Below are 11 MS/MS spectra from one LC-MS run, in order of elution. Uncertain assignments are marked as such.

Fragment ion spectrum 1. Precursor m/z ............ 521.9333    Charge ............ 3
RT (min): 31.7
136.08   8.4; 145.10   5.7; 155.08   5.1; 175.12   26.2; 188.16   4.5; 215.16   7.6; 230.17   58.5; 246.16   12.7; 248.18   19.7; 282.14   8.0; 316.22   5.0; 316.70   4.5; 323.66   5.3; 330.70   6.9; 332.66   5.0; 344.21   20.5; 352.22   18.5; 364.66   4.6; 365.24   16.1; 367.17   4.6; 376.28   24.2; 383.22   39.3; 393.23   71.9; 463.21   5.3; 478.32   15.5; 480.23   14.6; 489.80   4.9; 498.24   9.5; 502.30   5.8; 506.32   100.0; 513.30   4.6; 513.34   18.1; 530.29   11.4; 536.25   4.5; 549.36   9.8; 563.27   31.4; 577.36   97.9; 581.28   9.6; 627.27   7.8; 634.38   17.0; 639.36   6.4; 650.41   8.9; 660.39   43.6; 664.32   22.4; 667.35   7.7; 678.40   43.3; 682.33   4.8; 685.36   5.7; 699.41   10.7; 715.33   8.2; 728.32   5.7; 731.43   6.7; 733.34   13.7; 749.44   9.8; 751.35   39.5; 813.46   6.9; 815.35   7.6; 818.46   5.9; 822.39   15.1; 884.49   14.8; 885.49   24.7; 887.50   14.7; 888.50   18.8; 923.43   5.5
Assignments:
506.32 b_2
577.36 b_3
393.23 b_1
230.17 whole tag
660.39 b_4-H2O
678.40 b_4
751.35 y_7-CH4SO
383.22 y_3
563.27 y_5-CH4SO
175.12 y_1
664.32 y_6-CH4SO
365.24 a_1
478.32 a_2
822.39 y_8-CH4SO
480.23 y_4
246.16 y_2
549.36 a_3
749.44 b_5
650.41 a_4
136.08 immonium Y
627.27 y_5
815.35 y_7
731.43 b_5-H2O
818.46 b_6-H2O
728.32 y_6
923.43 y_9-CH4SO
463.21 y_4-NH3
332.66 y_6-CH4SO++
364.66 y_6++
ID: (+229.16)-YLATASTM(+15.99)D(-18.01)HAR
Estimated confidence: probable
Mass error: +4.2 ppm; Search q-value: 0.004; Species: Mus musculus; Observed mass: 1562.778 Da

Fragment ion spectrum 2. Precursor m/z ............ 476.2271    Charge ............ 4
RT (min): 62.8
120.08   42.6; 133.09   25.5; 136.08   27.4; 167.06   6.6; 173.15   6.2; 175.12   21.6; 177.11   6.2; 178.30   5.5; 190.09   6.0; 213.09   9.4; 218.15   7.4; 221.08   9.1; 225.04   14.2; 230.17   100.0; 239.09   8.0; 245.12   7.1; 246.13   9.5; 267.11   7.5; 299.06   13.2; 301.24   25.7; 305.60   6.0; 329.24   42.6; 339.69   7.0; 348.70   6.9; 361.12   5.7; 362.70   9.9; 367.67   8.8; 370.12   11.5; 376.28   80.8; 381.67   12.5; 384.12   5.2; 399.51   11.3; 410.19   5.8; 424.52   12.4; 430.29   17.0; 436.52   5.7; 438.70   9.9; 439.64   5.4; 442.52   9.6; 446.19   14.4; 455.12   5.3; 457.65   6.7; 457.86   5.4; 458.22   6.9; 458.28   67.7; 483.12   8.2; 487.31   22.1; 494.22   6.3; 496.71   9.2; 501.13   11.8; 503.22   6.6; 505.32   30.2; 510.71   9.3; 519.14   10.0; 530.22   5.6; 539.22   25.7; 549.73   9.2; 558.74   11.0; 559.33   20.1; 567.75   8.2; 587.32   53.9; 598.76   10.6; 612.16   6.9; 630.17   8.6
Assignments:
230.17 whole tag
376.28 y_1
458.28 b_2
587.32 b_3
120.08 immonium F
329.24 b_1
505.32 y_2
301.24 a_1
487.31 y_2-H2O
559.33 a_3
430.29 a_2
362.70 b_4++
267.11 int EH
410.19 y_4++
ID: (+229.16)-VEEHEETFEEK(+229.16) with a calcium ion in place of two protons (+37.947 Da); the site is not settled
Estimated confidence: probable
Species: Mus musculus; Observed mass: 1900.879 Da

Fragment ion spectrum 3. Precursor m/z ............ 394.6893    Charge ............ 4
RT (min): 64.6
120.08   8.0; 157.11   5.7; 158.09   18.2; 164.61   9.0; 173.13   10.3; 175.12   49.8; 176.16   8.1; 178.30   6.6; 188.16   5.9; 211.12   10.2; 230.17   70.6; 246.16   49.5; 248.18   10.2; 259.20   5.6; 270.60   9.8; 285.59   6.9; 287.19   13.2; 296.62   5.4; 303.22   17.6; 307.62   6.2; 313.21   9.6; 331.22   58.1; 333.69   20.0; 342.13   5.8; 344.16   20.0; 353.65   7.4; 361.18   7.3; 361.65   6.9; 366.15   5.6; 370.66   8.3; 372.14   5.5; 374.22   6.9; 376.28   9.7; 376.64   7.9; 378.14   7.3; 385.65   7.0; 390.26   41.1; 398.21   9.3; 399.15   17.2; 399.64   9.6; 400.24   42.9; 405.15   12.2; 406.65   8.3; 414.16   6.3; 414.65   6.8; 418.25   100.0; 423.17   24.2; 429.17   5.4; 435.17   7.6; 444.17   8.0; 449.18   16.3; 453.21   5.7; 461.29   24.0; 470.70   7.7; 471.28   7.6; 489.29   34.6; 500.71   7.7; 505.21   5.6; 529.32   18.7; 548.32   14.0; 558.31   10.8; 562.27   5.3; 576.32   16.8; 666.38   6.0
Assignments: none
ID: unknown
Observed mass: 1574.728 Da

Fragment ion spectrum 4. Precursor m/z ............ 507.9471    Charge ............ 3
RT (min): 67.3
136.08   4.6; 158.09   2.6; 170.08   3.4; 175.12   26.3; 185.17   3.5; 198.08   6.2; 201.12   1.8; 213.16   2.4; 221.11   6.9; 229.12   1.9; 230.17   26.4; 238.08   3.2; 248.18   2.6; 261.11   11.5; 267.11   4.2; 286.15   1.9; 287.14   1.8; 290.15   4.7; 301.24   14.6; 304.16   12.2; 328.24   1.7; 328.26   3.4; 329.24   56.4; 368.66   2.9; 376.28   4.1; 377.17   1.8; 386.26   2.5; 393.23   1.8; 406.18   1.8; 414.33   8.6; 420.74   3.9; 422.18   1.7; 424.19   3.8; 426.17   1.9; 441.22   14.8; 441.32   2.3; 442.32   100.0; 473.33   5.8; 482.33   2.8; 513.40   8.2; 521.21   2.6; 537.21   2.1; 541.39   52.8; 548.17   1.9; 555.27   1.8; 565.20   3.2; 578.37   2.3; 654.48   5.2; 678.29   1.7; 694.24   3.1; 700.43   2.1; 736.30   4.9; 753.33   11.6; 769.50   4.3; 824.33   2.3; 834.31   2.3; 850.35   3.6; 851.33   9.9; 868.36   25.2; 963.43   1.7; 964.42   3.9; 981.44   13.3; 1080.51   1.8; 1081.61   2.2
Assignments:
442.32 b_2
329.24 b_1
541.39 b_3
230.17 whole tag
175.12 y_1
868.36 y_7
441.22 y_3
301.24 a_1
981.44 y_8
304.16 y_2
753.33 y_6
851.33 y_7-NH3
414.33 a_2
513.40 a_3
221.11 y_3++
654.48 b_4
736.30 y_6-NH3
769.50 b_5
267.11 int HE
964.42 y_8-NH3
424.19 y_3-NH3
850.35 y_7-H2O
185.17 int LV-CO
368.66 y_6-NH3++
158.09 y_1-NH3
213.16 int LV
1081.61 b_8
286.15 y_2-H2O
229.12 int LD
426.17 y_7-NH3++
377.17 y_6++
555.27 y_4
287.14 y_2-NH3
1080.51 y_9
201.12 int LD-CO
963.43 y_8-H2O
ID: (+229.16)-VLVLDD(-18.01)TNHER
Estimated confidence: possible
Next best: (+229.16)-VLVLDDT(-18.01)NHER, unlikely
Species: Mus musculus; Observed mass: 1520.819 Da

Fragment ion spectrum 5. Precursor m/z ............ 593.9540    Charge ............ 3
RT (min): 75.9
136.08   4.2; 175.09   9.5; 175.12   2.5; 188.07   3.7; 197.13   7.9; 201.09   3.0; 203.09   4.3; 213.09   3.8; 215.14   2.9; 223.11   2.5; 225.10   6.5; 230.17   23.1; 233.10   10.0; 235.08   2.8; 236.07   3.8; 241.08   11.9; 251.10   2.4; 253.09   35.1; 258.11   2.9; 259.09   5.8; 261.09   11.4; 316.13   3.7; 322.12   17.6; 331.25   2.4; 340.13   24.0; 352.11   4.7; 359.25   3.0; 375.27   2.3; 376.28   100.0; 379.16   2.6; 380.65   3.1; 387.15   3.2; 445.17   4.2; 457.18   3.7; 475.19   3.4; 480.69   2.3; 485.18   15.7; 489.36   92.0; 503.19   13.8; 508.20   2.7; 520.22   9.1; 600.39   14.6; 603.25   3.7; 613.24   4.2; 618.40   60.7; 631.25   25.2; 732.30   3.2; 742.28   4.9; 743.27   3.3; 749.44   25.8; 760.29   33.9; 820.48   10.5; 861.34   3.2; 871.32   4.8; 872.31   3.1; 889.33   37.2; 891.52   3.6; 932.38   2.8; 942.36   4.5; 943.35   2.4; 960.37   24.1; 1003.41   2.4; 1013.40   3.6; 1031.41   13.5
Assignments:
376.28 y_1
489.36 y_2
618.40 y_3
889.33 b_7
253.09 b_2
760.29 b_6
749.44 y_4
631.25 b_5
960.37 b_8
340.13 b_3
230.17 whole tag
322.12 b_3-H2O
485.18 b_4-H2O
600.39 y_3-H2O
503.19 b_4
1031.41 b_9
241.08 int EE-H2O
261.09 int ME
820.48 y_5
233.10 int ME-CO
175.09 int AM-CO
225.10 a_2
259.09 int EE
742.28 b_6-H2O
871.32 b_7-H2O
942.36 b_8-H2O
203.09 int AM
613.24 b_5-H2O
136.08 immonium Y
445.17 b_7++
603.25 a_5
316.13 b_5++
891.52 y_6
1013.40 b_9-H2O
475.19 a_4
743.27 b_6-NH3
861.34 a_7
387.15 int QEE
732.30 a_6
872.31 b_7-NH3
380.65 b_6++
201.09 int EA
359.25 y_1-NH3
258.11 int QE
235.08 b_2-H2O
932.38 a_8
508.20 int SYQE
379.16 int SYQ
223.11 int SY-CO
251.10 int SY
1003.41 a_9
943.35 b_8-NH3
480.69 b_8++
ID: DHSYQEEAAMELK(+229.16)
Estimated confidence: confident
Mass error: +3.0 ppm; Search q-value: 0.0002; Species: Mus musculus; Observed mass: 1778.840 Da

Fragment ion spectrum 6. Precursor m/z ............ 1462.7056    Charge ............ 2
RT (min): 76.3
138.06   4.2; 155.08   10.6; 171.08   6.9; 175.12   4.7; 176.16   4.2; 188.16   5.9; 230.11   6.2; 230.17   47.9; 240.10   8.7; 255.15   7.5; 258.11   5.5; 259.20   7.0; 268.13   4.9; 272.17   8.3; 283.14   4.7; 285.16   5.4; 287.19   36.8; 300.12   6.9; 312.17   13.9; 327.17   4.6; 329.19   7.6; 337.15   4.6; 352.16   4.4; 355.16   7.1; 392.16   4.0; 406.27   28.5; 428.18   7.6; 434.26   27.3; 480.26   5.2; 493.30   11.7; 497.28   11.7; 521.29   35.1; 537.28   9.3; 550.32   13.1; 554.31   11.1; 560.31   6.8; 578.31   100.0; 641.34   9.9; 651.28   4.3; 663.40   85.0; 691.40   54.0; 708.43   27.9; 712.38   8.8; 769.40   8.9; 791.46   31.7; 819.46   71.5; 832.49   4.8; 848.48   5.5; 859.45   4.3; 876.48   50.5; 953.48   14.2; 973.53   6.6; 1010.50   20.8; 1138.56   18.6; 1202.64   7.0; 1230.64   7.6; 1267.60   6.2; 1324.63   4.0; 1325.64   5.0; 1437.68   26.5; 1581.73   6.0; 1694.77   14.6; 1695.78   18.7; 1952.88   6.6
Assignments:
578.31 b_4
663.40 a_5
819.46 b_6
691.40 b_5
876.48 b_7
230.17 whole tag
287.19 b_1
521.29 b_3
791.46 a_6
406.27 a_2
434.26 b_2
1437.68 y_16
1010.50 y_12
1695.78 y_19 M+1
1138.56 y_13
1694.77 y_19
953.48 y_11
312.17 y_3-NH3
550.32 a_4
497.28 y_5
493.30 a_3
554.31 y_6
155.08 int GP
641.34 y_7
537.28 y_6-NH3
769.40 y_9
712.38 y_8
240.10 int EQ-H2O
272.17 y_2
428.18 int P(+15.99)GEQ
1230.64 b_11
329.19 y_3
255.15 y_2-NH3
355.16 int PP(+15.99)GS
259.20 a_1
1202.64 a_11
171.08 int P(+15.99)G
300.12 int P(+15.99)GE
560.31 b_4-H2O
973.53 b_8
230.11 int EQ-CO
1267.60 y_14
1581.73 y_18
848.48 a_7
258.11 int EQ
480.26 y_5-NH3
1325.64 y_15 M+1
268.13 int GPP(+15.99)
283.14 int QGP
175.12 y_1
859.45 b_7-NH3
1324.63 y_15
ID: (+229.16)-GFSGLQGPP(+15.99)GSP(+15.99)GSP(+15.99)GEQGPSGASGPAGPR
Estimated confidence: likely
Observed mass: 2923.397 Da

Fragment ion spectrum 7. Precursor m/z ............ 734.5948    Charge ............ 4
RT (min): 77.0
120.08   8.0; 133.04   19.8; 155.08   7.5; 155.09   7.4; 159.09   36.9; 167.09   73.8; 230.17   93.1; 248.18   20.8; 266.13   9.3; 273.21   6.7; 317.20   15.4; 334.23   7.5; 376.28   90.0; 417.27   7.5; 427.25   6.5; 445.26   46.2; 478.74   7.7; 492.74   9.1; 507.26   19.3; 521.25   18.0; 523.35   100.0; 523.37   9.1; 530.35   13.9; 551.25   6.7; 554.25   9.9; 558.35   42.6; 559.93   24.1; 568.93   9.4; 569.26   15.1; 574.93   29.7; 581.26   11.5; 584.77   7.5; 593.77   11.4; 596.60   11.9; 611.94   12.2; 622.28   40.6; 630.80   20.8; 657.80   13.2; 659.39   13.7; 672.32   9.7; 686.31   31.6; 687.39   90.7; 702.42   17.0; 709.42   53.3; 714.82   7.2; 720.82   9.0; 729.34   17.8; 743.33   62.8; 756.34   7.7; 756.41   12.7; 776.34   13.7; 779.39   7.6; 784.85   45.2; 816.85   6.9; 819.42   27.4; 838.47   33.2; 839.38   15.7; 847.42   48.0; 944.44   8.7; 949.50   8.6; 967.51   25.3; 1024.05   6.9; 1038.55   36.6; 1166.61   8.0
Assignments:
523.35 y_2
230.17 whole tag
687.39 b_4
376.28 y_1
743.33 b_10++
709.42 y_3
847.42 b_5
445.26 b_2
558.35 b_3
622.28 b_8++
159.09 immonium W
1038.55 y_6
838.47 y_4
686.31 b_9++
819.42 a_5
967.51 y_5
133.04 immonium C(cam)
521.25 b_6++
317.20 b_1
530.35 a_3
659.39 a_4
266.13 int HQ
949.50 y_5-H2O
1166.61 y_7
120.08 immonium F
417.27 a_2
816.85 b_11++
427.25 b_2-H2O
ID: (+229.16)-SQLEC(+57.02)H(+57.02)SDQNM(+15.99)HQAEEWFK(+229.16)
Estimated confidence: likely
Observed mass: 2934.350 Da

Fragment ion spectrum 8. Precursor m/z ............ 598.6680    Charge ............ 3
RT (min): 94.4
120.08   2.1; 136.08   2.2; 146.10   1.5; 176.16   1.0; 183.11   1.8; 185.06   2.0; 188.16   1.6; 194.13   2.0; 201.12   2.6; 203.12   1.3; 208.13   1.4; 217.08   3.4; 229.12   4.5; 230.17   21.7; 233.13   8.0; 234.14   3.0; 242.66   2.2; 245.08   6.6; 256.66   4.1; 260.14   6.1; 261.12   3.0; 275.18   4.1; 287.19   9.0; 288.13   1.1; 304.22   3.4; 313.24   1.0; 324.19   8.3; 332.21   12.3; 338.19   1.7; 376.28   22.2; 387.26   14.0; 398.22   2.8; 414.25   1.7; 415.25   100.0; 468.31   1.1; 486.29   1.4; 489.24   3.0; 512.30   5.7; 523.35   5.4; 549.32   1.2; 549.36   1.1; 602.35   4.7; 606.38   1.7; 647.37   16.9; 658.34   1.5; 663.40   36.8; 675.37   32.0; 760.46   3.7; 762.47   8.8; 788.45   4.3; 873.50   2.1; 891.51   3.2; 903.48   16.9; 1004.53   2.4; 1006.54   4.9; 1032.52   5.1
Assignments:
415.25 b_2
663.40 y_4
675.37 b_4
376.28 y_1
230.17 whole tag
647.37 a_4
903.48 b_6
387.26 a_2
332.21 y_4++
287.19 b_1
762.47 y_5
233.13 int PY-CO
245.08 int DE
512.30 b_3
523.35 y_2
1032.52 b_7
1006.54 y_7
229.12 int ID
788.45 b_5
760.46 a_5
217.08 int DE-CO
891.51 y_6
489.24 int PYID
261.12 int PY
398.22 b_2-NH3
201.12 int ID-CO
1004.53 a_7
136.08 immonium Y
120.08 immonium F
873.50 y_6-H2O
606.38 y_3
658.34 b_4-NH3
288.13 int GT(-18.01)F
ID: (+229.16)-GQPYIDEVGT(-18.01)FK(+229.16)
Estimated confidence: probable
Mass error: +3.1 ppm; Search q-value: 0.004; Species: Mus musculus; Observed mass: 1792.982 Da

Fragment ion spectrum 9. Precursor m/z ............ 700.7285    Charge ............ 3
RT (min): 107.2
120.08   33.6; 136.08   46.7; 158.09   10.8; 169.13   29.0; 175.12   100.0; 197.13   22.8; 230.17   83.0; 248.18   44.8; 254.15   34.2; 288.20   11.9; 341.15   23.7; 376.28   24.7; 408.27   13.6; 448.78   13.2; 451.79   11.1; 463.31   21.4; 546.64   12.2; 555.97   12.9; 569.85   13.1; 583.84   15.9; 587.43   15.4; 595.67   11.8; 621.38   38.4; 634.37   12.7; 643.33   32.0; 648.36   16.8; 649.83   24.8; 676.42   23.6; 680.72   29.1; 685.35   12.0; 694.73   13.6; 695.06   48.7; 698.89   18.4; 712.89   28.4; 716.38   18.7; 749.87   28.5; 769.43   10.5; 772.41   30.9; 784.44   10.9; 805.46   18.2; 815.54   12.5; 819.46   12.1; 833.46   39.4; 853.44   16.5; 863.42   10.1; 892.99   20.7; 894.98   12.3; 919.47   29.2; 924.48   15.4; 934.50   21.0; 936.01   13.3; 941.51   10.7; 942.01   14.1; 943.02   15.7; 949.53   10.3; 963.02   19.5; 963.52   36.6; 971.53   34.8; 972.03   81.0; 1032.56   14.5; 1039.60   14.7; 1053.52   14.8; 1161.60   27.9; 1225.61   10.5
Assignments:
175.12 y_1
230.17 whole tag
695.06 parent-NH3+++
833.46 b_10++
120.08 immonium F
643.33 y_10++
712.89 b_8++
676.42 y_5
934.50 y_7
805.46 y_6
648.36 b_7++
583.84 b_6++
587.43 b_1
408.27 b_3++
694.73 parent-H2O+++
815.54 b_3
288.20 y_2
451.79 b_4++
158.09 y_1-NH3
769.43 b_9++
ID: (+229.16)-K(+229.16)VESLEEEIQFLR plus a sodium ion in place of a proton (+21.982 Da), site not determined
Estimated confidence: probable
Species: Mus musculus; Observed mass: 2099.164 Da

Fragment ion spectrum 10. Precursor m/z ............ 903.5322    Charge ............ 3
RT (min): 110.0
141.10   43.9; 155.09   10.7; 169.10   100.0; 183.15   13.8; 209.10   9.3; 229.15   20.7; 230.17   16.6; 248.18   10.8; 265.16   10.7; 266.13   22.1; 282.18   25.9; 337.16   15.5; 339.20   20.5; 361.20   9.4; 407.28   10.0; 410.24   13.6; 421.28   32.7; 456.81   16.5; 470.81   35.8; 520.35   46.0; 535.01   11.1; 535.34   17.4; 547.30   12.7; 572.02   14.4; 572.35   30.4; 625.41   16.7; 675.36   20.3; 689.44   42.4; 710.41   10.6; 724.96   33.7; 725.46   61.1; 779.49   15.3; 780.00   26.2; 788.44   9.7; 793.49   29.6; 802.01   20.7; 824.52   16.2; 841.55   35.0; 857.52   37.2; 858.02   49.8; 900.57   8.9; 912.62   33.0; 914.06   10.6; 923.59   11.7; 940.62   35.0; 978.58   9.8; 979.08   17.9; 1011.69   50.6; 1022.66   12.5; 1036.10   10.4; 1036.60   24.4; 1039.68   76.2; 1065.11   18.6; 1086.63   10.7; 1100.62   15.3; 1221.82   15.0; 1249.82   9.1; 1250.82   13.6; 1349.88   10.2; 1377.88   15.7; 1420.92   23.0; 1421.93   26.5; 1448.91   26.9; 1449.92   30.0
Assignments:
1039.68 b_7
1011.69 a_7
858.02 b_13++ M+1
520.35 b_7++
689.44 b_10++
857.52 b_13++
470.81 b_6++
940.62 b_6
841.55 b_5
724.96 b_11++
912.62 a_6
421.28 b_5++
1449.92 b_11 M+1
793.49 b_12++
1448.91 b_11
1421.93 a_11 M+1
282.18 y_3-H2O
1036.60 b_16++ M+1
1420.92 a_11
229.15 y_2
339.20 int PIQ
675.36 int PIQAHQ
979.08 b_15++ M+1
625.41 b_9++
230.17 whole tag
824.52 b_5-NH3
1377.88 b_10
337.16 int QAH
1221.82 a_9
1250.82 b_9 M+1
410.24 int PIQA
547.30 int PIQAH
1022.66 b_7-NH3
923.59 b_6-NH3
914.06 b_14++
1036.10 b_16++
1349.88 a_10
978.58 b_15++
1249.82 b_9
ID: (+229.16)-RLTIQVVPIQAHQIEN(+0.98)GALPALP
Estimated confidence: confident
Mass error: +5.9 ppm; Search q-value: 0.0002; Species: Mus musculus; Observed mass: 2707.575 Da

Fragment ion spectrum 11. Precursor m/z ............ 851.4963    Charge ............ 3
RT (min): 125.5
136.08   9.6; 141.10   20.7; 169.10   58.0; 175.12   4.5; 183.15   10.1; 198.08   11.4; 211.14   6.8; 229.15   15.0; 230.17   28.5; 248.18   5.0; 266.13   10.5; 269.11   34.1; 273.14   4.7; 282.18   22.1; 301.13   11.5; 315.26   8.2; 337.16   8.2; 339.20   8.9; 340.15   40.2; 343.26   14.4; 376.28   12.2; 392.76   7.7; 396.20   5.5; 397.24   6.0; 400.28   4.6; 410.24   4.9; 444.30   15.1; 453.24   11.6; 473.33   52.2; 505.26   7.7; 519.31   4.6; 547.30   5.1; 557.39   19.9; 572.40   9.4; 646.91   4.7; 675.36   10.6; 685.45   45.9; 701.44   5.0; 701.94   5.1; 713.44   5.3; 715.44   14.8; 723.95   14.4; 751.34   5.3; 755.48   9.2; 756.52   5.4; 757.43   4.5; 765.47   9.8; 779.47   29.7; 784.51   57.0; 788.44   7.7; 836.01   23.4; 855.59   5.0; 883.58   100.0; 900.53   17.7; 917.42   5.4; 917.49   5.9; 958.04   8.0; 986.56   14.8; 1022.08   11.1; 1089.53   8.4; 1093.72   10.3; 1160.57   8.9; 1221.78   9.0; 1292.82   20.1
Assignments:
883.58 b_6
169.10 int PA
784.51 b_5
685.45 b_4
779.47 b_12++
230.17 whole tag
836.01 b_13++
282.18 y_3-H2O
141.10 int PA-CO
1292.82 b_10
557.39 b_3
900.53 b_14++
444.30 b_2
229.15 y_2
715.44 b_11++
986.56 b_16++
343.26 b_1
1022.08 b_17++
675.36 int PIQAHQ
266.13 int HQ
1093.72 b_8
1221.78 b_9
339.20 int PIQ
315.26 a_1
337.16 int QAH
958.04 b_15++
211.14 y_2-H2O
397.24 y_4
756.52 a_5
547.30 int PIQAH
855.59 a_6
410.24 int PIQA
ID: (+229.16)-LTIQVVPIQAHQIEN(+0.98)GALPALP
Estimated confidence: confident
Mass error: +3.7 ppm; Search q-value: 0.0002; Species: Mus musculus; Observed mass: 2551.467 Da

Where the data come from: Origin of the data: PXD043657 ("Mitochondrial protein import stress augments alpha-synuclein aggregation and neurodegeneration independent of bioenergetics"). The biological material was derived from Mus musculus. The sample: material: spinal cord, Triton X-100 insoluble fraction; extract: 0.5% Triton X-100 insoluble fraction. Cleaved with trypsin. The instrument used was Orbitrap Fusion Lumos.